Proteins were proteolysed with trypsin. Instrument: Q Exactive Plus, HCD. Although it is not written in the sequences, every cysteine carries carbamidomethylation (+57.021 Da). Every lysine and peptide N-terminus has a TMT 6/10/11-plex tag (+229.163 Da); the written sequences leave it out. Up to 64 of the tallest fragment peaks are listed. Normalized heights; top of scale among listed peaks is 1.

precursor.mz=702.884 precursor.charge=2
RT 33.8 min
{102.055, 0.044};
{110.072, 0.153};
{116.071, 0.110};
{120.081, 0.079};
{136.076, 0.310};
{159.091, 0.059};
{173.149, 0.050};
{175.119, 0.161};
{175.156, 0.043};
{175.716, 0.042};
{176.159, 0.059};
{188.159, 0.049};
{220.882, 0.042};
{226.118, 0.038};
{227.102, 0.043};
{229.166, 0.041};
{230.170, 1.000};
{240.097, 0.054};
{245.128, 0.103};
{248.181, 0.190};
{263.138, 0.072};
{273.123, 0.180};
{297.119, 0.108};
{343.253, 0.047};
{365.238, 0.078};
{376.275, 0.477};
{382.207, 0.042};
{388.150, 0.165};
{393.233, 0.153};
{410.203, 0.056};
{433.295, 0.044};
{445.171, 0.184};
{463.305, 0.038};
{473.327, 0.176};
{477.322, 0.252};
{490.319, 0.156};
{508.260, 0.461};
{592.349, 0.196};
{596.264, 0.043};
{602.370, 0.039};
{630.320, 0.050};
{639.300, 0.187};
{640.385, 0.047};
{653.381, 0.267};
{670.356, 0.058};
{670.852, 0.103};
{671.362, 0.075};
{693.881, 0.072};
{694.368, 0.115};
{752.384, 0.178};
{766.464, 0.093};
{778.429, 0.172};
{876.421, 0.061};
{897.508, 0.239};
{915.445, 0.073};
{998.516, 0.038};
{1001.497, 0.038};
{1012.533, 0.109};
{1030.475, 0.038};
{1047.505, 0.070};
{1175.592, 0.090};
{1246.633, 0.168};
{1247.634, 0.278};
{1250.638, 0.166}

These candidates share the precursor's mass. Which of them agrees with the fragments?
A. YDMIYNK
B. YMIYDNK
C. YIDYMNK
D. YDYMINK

YDMIYNK, listed as A. Ion matches (b and y): 11 for A, 5 for B, 5 for C and 7 for D.

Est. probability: 99%
Peak annotations: 136.08: immonium Y, 230.17: tag ion, 365.24: a1, 376.28: y1, 393.23: b1, 490.32: y2, 508.26: b2, 639.30: b3, 653.38: y3, 693.88: parent-H2O^2+, 694.37: parent-NH3^2+, 752.38: b4, 766.46: y4, 897.51: y5, 915.45: b5, 1012.53: y6